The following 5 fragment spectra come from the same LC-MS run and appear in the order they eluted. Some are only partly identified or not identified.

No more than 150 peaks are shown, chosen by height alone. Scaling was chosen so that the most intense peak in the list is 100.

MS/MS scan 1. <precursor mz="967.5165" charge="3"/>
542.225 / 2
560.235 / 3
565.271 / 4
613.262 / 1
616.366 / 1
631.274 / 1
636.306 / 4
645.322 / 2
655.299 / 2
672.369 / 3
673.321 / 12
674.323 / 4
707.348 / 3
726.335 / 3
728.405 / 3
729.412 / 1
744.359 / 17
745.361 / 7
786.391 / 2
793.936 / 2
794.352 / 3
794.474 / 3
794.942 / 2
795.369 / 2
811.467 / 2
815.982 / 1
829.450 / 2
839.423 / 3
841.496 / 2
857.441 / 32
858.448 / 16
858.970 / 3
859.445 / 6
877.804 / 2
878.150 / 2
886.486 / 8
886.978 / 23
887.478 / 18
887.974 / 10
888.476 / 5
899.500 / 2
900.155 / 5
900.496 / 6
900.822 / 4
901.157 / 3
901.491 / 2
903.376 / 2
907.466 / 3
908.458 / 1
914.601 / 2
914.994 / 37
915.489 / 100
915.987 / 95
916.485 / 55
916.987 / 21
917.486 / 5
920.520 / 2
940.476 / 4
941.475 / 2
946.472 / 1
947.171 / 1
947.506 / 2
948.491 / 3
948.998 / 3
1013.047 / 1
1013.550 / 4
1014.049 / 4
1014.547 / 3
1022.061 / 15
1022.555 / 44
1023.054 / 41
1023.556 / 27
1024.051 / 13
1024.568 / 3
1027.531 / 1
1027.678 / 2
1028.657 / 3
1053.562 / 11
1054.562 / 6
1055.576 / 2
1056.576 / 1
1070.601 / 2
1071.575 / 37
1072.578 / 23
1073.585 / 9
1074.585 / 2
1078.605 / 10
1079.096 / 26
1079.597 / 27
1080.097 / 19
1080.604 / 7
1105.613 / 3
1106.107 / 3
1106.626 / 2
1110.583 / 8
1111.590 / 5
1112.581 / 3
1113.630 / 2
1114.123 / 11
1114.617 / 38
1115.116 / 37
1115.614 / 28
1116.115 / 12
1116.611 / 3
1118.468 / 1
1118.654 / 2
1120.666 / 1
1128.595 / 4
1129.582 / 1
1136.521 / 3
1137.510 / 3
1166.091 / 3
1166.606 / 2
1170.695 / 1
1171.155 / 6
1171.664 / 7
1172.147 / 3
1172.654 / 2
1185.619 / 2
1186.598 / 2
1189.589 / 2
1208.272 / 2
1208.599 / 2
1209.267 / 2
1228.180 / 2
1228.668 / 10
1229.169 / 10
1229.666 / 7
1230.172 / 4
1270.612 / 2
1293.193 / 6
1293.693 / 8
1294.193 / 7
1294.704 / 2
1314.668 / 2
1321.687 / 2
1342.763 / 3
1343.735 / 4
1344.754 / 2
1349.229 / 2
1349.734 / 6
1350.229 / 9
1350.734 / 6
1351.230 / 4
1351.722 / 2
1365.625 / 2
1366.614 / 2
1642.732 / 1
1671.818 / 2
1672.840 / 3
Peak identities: b_5-H2O = 542.225; b_5 = 560.235; y_5 = 616.366; b_6 = 673.321; b_6 M+1 = 674.323; b_7 = 744.359; b_7 M+1 = 745.361; a_8 = 829.450; b_8 = 857.441; b_8 M+1 = 858.448; b_8 M+2 = 859.445; y_16++ = 886.978; y_16++ M+1 = 887.478; y_16++ M+2 = 887.974; y_16++ M+3 = 888.476; y_25+++ = 900.155; y_25+++ M+1 = 900.496; y_17++ = 915.489; y_17++ M+1 = 915.987; y_17++ M+2 = 916.485; y_17++ M+3 = 916.987; y_19-H2O++ = 1013.550; y_19-H2O++ M+1 = 1014.049; y_19-H2O++ M+2 = 1014.547; y_19++ = 1022.555; y_19++ M+1 = 1023.054; y_19++ M+2 = 1023.556; y_19++ M+3 = 1024.051; b_10-H2O = 1053.562; b_10-H2O M+1 = 1054.562; b_10 = 1071.575; b_10 M+1 = 1072.578; b_10 M+2 = 1073.585; b_10 M+3 = 1074.585; y_20++ = 1079.096; y_20++ M+1 = 1079.597; y_20++ M+2 = 1080.097; y_20++ M+3 = 1080.604; y_21-H2O++ = 1105.613; y_21-H2O++ M+1 = 1106.107; b_11-H2O = 1110.583; b_11-H2O M+1 = 1111.590; y_21++ = 1114.617; y_21++ M+1 = 1115.116; y_21++ M+2 = 1115.614; y_21++ M+3 = 1116.115; b_11 = 1128.595; y_22++ = 1171.155; y_22++ M+1 = 1171.664; b_12 = 1185.619; y_23++ = 1228.668; y_23++ M+1 = 1229.169; y_23++ M+2 = 1229.666; y_23++ M+3 = 1230.172; y_24++ = 1293.193; y_24++ M+1 = 1293.693; y_24++ M+2 = 1294.193; y_24++ M+3 = 1294.704; b_13 = 1314.668; y_12 = 1342.763; y_25++ = 1349.734; y_25++ M+1 = 1350.229; y_25++ M+2 = 1350.734; y_25++ M+3 = 1351.230
Best match: AMLEDIAILTGGQ[Deamidated]MIAEDLGLKLENLK
Match probability: 90%
Intensity explained: 79%; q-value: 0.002

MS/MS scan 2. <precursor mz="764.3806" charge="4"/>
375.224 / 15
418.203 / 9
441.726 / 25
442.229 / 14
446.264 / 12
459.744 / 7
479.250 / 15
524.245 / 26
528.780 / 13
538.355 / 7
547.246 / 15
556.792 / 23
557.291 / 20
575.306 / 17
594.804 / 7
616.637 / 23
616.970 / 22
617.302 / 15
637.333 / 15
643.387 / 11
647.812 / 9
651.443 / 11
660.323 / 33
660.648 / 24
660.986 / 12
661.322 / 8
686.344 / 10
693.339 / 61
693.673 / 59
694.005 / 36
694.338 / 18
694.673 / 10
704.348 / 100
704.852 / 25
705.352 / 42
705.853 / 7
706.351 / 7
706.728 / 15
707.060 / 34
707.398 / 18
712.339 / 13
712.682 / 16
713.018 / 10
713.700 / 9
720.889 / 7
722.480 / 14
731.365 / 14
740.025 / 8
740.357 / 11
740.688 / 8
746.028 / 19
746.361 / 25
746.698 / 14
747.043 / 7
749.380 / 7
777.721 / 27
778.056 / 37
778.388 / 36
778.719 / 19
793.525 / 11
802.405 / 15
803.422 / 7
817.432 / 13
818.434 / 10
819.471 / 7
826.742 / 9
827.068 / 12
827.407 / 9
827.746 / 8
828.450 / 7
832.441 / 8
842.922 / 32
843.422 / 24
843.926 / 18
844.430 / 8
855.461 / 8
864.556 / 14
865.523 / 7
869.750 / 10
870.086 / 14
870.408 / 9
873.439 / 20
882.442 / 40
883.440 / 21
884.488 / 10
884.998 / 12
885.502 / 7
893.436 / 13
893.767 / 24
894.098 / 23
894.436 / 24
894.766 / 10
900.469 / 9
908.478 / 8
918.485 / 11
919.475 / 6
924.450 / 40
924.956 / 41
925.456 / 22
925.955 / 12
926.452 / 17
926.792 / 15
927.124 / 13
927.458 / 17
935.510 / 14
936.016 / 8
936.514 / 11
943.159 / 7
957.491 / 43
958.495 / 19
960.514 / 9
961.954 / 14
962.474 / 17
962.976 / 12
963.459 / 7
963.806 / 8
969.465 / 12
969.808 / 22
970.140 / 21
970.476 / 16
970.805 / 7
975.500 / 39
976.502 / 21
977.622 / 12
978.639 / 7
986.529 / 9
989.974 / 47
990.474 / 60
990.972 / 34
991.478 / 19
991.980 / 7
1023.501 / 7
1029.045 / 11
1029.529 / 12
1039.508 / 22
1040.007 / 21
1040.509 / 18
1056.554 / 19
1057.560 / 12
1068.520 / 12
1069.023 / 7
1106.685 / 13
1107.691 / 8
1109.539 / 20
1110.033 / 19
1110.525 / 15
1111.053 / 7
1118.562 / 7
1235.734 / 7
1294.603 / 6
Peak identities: y_3 = 375.224; y_4 = 446.264; y_8++ = 459.744; y_9-H2O++ = 479.250; y_10-H2O++ = 528.780; b_10++ = 556.792; b_10++ M+1 = 557.291; y_5 = 575.306; y_11-NH3++ = 594.804; b_16+++ = 616.637; b_16+++ M+1 = 616.970; b_16+++ M+2 = 617.302; b_17+++ = 660.323; y_6-H2O = 686.344; b_18+++ = 693.339; b_18+++ M+1 = 693.673; b_18+++ M+2 = 694.005; b_18+++ M+3 = 694.338; y_6 = 704.348; y_6 M+1 = 705.352; y_6 M+2 = 706.351; b_19+++ = 712.339; b_20+++ = 746.028; b_20+++ M+1 = 746.361; b_20+++ M+2 = 746.698; y_13-H2O++ = 749.380; y_7 = 817.432; y_7 M+1 = 818.434; b_22+++ = 826.742; b_15++ = 842.922; b_15++ M+1 = 843.422; b_15++ M+2 = 843.926; b_15++ M+3 = 844.430; b_23+++ = 869.750; b_23+++ M+1 = 870.086; b_24+++ = 893.436; b_24+++ M+1 = 893.767; b_24+++ M+2 = 894.098; b_24+++ M+3 = 894.436; y_8-H2O = 900.469; y_8 = 918.485; b_16++ = 924.450; b_16++ M+1 = 924.956; b_16++ M+2 = 925.456; b_16++ M+3 = 925.955; y_9-H2O = 957.491; y_9-H2O M+1 = 958.495; y_17-H2O++ = 961.954; b_26+++ = 969.465; b_26+++ M+1 = 969.808; b_26+++ M+2 = 970.140; b_26+++ M+3 = 970.476; y_9 = 975.500; y_9 M+1 = 976.502; b_17++ = 989.974; b_17++ M+1 = 990.474; b_17++ M+2 = 990.972; b_17++ M+3 = 991.478; b_18++ = 1039.508; b_18++ M+1 = 1040.007; b_18++ M+2 = 1040.509; y_10-H2O = 1056.554; y_10-H2O M+1 = 1057.560; b_20-H2O++ = 1109.539; b_20-H2O++ M+1 = 1110.033; b_20-H2O++ M+2 = 1110.525
Best match: GIVEGKYDHLPEQAFYMVGTIEEAVEK as its M+2 isotope
Match probability: 99%
Intensity explained: 59%; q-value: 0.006

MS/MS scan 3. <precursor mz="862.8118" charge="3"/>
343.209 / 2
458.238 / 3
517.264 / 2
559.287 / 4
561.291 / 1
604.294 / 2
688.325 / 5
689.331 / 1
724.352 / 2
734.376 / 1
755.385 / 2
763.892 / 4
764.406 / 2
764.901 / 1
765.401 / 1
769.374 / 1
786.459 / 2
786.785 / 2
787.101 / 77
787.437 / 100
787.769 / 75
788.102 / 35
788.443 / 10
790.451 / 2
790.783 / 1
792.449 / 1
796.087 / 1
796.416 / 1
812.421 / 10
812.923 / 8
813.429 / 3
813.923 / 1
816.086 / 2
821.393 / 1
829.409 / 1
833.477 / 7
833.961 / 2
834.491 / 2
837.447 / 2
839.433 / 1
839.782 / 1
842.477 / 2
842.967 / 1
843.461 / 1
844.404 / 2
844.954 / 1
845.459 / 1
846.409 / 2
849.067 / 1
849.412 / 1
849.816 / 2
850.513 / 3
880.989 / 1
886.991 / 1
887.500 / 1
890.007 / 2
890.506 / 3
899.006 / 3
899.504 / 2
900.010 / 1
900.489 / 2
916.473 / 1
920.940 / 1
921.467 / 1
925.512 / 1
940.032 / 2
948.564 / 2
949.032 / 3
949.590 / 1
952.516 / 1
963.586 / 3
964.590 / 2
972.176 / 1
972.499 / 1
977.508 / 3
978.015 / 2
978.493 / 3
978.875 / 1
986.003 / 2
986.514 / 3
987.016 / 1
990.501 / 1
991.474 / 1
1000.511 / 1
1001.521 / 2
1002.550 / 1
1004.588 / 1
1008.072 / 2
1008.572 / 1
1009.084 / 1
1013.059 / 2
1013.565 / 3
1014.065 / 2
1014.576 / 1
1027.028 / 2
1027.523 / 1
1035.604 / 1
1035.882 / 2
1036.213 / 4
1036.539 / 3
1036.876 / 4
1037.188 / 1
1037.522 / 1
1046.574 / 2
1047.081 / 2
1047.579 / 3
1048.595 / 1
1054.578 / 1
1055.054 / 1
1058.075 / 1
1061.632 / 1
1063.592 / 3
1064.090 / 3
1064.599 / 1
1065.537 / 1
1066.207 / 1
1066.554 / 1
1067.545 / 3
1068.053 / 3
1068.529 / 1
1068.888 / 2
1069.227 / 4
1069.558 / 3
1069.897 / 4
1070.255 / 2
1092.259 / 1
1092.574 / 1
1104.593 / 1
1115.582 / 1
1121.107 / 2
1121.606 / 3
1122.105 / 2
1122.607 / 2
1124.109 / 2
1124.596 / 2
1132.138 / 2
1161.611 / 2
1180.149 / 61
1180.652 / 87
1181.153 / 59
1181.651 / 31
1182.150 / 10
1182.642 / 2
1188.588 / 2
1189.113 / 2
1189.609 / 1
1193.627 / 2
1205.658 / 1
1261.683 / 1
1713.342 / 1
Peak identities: y_13-NH3++ = 755.385; y_13++ = 763.892; y_21+++ = 787.101; y_21+++ M+1 = 787.437; y_21+++ M+2 = 787.769; y_21+++ M+3 = 788.102; y_14++ = 812.421; y_14++ M+1 = 812.923; y_14++ M+2 = 813.429; b_8-NH3 = 833.477; b_8 = 850.513; b_16++ = 900.489; y_16++ = 925.512; b_9 = 963.586; b_9 M+1 = 964.590; y_18++ = 1046.574; y_18++ M+1 = 1047.081; y_9 = 1047.579; y_10 = 1161.611; y_21++ = 1180.149; y_21++ M+1 = 1180.652; y_21++ M+2 = 1181.153; y_21++ M+3 = 1181.651
Best match: NIPGLEILLPHQ[Deamidated]VNPYDLLIADK
Match probability: 65%
Other possibilities: other, probability 35%

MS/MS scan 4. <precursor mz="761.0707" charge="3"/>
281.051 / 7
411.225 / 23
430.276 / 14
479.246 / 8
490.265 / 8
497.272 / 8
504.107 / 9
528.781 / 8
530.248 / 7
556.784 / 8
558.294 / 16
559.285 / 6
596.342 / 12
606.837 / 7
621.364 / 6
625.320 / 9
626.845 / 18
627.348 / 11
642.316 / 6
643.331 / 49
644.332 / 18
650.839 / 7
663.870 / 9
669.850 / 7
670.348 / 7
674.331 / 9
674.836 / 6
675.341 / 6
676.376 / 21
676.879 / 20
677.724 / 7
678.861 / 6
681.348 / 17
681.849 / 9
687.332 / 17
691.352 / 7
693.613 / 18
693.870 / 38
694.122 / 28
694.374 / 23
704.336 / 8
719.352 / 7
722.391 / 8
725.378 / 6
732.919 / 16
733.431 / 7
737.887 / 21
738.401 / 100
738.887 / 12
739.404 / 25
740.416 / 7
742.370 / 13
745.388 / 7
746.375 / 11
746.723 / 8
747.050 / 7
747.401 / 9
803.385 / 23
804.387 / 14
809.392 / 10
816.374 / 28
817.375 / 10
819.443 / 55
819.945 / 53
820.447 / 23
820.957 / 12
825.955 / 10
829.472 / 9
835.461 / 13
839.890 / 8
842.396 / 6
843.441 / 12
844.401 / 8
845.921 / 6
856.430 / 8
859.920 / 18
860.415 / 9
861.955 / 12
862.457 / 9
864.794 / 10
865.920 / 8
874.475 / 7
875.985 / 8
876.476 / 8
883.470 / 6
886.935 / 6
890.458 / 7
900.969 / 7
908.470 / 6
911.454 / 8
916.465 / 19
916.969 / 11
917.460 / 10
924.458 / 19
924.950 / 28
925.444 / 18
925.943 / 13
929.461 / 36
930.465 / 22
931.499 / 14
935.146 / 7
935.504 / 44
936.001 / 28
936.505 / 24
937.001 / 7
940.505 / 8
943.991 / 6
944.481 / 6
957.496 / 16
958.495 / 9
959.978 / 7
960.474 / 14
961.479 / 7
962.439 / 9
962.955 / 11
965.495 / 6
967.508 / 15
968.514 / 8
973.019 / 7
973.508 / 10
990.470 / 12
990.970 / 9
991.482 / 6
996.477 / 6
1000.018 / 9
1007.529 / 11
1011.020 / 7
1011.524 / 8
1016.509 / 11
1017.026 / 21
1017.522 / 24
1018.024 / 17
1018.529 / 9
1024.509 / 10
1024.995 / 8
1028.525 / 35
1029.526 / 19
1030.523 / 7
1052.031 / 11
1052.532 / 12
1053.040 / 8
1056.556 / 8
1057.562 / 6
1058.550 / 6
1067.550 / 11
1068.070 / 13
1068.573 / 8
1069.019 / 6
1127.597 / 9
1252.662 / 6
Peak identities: y_3 = 411.225; internal-PATQV = 497.272; b_5 = 530.248; y_4 = 558.294; internal-PATQVV = 596.342; b_6-H2O = 625.320; b_6 = 643.331; b_6 M+1 = 644.332; y_11-H2O++ = 669.850; y_11-NH3++ = 670.348; y_11++ = 678.861; y_5 = 687.332; b_7-H2O = 738.401; b_7-H2O M+1 = 739.404; y_6 = 816.374; y_6 M+1 = 817.375; y_14++ = 819.443; y_14++ M+1 = 819.945; y_14++ M+2 = 820.447; b_8-H2O = 835.461; y_15++ = 875.985; y_7-H2O = 911.454; y_7 = 929.461; y_7 M+1 = 930.465; y_16-H2O++ = 931.499; y_16++ = 940.505; b_10-H2O = 1007.529; y_8 = 1028.525; y_8 M+1 = 1029.526; y_8 M+2 = 1030.523; y_9 = 1127.597; b_12 = 1252.662
Best match: GTIEEILPATQVVIEEFYTK as its M+1 isotope
Match probability: 99%
Intensity explained: 33%; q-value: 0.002

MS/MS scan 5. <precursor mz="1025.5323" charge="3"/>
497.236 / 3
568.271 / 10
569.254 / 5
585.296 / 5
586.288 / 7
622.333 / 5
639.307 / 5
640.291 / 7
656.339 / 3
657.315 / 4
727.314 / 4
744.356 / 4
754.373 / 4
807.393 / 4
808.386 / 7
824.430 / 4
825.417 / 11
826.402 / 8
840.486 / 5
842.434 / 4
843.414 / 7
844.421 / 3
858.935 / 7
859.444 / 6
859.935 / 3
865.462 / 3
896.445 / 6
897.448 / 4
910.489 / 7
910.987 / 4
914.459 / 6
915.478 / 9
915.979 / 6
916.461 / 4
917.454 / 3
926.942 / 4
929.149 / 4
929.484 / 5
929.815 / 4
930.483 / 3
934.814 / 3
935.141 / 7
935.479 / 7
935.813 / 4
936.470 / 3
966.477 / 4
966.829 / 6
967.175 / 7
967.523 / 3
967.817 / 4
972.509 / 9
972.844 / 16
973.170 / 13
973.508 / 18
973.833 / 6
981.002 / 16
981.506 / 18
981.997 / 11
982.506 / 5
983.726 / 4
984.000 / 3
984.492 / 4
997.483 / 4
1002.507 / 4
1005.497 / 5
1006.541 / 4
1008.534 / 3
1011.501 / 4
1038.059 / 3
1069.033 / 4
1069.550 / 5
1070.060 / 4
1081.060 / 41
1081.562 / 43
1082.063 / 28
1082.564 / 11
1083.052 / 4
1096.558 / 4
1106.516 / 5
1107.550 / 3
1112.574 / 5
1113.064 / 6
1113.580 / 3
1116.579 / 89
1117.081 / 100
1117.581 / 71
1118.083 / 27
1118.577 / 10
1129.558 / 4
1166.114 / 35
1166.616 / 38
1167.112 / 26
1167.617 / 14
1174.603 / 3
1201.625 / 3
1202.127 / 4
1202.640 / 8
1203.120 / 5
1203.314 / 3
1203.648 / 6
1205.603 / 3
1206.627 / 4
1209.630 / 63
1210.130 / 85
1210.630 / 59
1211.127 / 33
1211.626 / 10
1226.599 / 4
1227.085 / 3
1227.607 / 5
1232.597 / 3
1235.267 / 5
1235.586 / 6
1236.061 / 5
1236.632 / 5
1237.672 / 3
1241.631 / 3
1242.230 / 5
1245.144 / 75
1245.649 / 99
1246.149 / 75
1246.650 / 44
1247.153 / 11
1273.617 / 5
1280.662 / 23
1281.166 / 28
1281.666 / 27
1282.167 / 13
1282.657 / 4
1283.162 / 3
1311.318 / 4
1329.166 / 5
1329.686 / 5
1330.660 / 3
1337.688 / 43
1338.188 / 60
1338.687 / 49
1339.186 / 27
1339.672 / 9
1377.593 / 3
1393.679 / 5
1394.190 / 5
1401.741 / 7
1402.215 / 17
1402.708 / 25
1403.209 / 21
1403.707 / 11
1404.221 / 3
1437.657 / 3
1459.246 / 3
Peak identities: b_5-H2O = 497.236; b_6-H2O = 568.271; b_6-NH3 = 569.254; b_6 = 586.288; b_7-H2O = 639.307; b_7-NH3 = 640.291; b_7 = 657.315; b_8-NH3 = 727.314; b_8 = 744.356; b_9-H2O = 825.417; b_9-NH3 = 826.402; y_7 = 840.486; b_9 = 843.414; b_9 M+1 = 844.421; y_15++ = 858.935; y_15++ M+1 = 859.444; b_10-H2O = 896.445; b_10-H2O M+1 = 897.448; b_10 = 914.459; y_16++ = 915.478; y_16++ M+1 = 915.979; y_26+++ = 935.141; y_26+++ M+1 = 935.479; y_26+++ M+2 = 935.813; y_17++ = 981.002; y_17++ M+1 = 981.506; y_9-H2O = 1008.534; y_19++ = 1081.060; y_19++ M+1 = 1081.562; y_19++ M+2 = 1082.063; y_19++ M+3 = 1082.564; b_12-H2O = 1096.558; y_20++ = 1116.579; y_20++ M+1 = 1117.081; y_20++ M+2 = 1117.581; y_20++ M+3 = 1118.083; y_21++ = 1166.114; y_21++ M+1 = 1166.616; y_21++ M+2 = 1167.112; y_21++ M+3 = 1167.617; y_22++ = 1209.630; y_22++ M+1 = 1210.130; y_22++ M+2 = 1210.630; y_22++ M+3 = 1211.127; b_13-H2O = 1227.607; y_23-NH3++ = 1236.632; y_23++ = 1245.144; y_23++ M+1 = 1245.649; y_23++ M+2 = 1246.149; y_23++ M+3 = 1246.650; y_24++ = 1280.662; y_24++ M+1 = 1281.166; y_24++ M+2 = 1281.666; y_24++ M+3 = 1282.167; y_25-NH3++ = 1329.166; y_25++ = 1337.688; y_25++ M+1 = 1338.188; y_25++ M+2 = 1338.687; y_25++ M+3 = 1339.186; y_26-NH3++ = 1393.679; y_26-NH3++ M+1 = 1394.190; y_26++ = 1402.215; y_26++ M+1 = 1402.708; y_26++ M+2 = 1403.209; y_26++ M+3 = 1403.707
Best match: SALQ[Deamidated]NAASVASLMLTTEVM[Oxidation]IADIPEKEPK
Match probability: 80%
Other possibilities: SALQN[Deamidated]AASVASLMLTTEVM[Oxidation]IADIPEKEPK, probability 10%

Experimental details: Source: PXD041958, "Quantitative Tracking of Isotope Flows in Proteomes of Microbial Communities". Protein cleavage by trypsin. Instrument: LTQ Orbitrap Velos (fragmentation by CID).